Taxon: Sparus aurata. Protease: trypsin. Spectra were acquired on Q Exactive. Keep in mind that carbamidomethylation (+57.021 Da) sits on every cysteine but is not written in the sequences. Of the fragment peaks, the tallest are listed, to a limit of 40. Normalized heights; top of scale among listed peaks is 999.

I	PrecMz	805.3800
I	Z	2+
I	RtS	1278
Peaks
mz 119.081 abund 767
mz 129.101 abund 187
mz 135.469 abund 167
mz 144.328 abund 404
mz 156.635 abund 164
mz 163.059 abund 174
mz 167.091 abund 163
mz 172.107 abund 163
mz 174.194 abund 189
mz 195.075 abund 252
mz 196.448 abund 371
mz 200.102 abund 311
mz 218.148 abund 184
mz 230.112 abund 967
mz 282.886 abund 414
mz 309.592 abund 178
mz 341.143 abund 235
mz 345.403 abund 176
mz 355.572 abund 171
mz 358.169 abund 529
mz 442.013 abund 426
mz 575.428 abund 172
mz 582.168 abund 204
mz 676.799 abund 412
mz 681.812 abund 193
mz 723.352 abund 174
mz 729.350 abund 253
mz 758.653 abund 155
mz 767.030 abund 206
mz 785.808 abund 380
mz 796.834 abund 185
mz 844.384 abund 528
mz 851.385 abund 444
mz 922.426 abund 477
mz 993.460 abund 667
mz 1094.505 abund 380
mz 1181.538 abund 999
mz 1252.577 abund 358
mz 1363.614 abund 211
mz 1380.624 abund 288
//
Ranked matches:
1) TQQASTAADQSATMAK [almost certain]
Mods: none
Monoisotopic mass: 1608.7413 Da
Precursor error: +2.5 ppm
Share of listed intensity explained: 50%
Protein: Bridge-like lipid transfer protein family member 3B (BLTP3B, A0A671VSM0)
Taxon: Sparus aurata
Measured neutral mass: 1608.745 Da
Explained peaks: 218.148 = y2+, 851.385 = y8+, 922.426 = y9+, 993.460 = y10+, 1094.505 = y11+, 1181.538 = y12+, 1252.577 = y13+, 1380.624 = y14+, 230.112 = b2+, 358.169 = b3+, 129.101 = y1-H2O+, 1363.614 = y14-NH3+, 681.812 = y14-H2O++, 341.143 = b3-NH3+, 172.107 = int. QA-CO, 200.102 = int. QA